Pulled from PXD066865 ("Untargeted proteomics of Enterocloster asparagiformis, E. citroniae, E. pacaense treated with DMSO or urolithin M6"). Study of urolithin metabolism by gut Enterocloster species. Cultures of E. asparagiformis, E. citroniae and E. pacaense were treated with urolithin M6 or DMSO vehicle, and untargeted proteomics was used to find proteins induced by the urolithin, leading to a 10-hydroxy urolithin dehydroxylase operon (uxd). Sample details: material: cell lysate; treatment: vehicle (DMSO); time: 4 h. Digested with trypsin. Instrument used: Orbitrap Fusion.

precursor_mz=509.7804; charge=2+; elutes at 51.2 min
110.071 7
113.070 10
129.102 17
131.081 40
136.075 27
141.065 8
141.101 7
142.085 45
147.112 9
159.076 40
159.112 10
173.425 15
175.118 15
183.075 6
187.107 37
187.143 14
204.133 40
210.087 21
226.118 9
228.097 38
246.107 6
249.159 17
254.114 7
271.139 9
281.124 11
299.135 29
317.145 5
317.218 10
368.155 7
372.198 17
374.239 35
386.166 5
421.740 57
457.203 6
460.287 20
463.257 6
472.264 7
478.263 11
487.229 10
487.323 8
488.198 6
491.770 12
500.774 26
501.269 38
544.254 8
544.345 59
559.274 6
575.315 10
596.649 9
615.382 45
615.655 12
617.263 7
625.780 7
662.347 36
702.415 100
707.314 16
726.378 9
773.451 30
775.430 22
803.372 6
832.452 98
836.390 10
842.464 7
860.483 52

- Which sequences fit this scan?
  GTSASAGIGIGK [0.99]

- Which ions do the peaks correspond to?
  129.102 = y1-H2O+ | 131.081 = a2+ | 141.065 = b2-H2O+ | 147.112 = y1+ | 159.076 = b2+ | 187.107 = y2-NH3+ | 204.133 = y2+ | 228.097 = b3-H2O+ | 246.107 = b3+ | 299.135 = b4-H2O+ | 317.145 = b4+ | 317.218 = y3+ | 374.239 = y4+ | 386.166 = b5-H2O+ | 421.740 = y10-H2O++ | 457.203 = b6-H2O+ | 472.264 = y11-H2O++ | 487.323 = y5+ | 500.774 = precursor-H2O++ | 501.269 = precursor-NH3++ | 544.345 = y6+ | 615.382 = y7+ | 702.415 = y8+ | 773.451 = y9+ | 842.464 = y10-H2O+ | 860.483 = y10+